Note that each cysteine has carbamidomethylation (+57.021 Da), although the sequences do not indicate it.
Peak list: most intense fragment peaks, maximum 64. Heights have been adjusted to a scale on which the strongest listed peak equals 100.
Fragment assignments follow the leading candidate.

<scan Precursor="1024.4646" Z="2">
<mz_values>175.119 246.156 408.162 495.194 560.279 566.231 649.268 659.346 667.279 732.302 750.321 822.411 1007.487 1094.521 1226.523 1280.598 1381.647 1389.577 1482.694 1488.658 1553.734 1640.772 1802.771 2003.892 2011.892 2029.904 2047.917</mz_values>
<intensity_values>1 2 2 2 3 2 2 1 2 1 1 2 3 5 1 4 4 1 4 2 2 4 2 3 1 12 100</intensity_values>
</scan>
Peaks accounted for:
y1 175.12
y2 246.16
b6-H2O 649.27
b6 667.28
y12 1381.65
b16 1802.77
p 2047.92
Assignment: M(+15.99)VT(+27.99)YAGADKESGQFSWAR
ID confidence: 0.25
Runners-up: (+27.99)-M(+15.99)VTYAGADKESGQFSWAR (confidence 0.10); another sequence or form (confidence 0.65)

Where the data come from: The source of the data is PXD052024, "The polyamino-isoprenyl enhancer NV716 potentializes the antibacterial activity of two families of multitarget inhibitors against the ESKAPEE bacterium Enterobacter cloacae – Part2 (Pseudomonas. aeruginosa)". The sample comes from Pseudomonas aeruginosa BWHPSA046. Lysate (1 mg/mL) incubated with CyC32yne 200 µM or DMSO overnight; click reaction with desthiobiotin-PEG3-azide; acetone precipitation; streptavidin enrichment; in-gel trypsin digestion; nanoLC-MS/MS on Q Exactive Plus (HCD). Experimental condition: strain: PAO1; material: total cell lysate; extract: streptavidin enrichment of desthiobiotin-clicked proteins. Proteolysis: trypsin. Mass spectrometer: Q Exactive Plus. Fragment m/z values are singly charged equivalents where a charge could be assigned, and as recorded otherwise.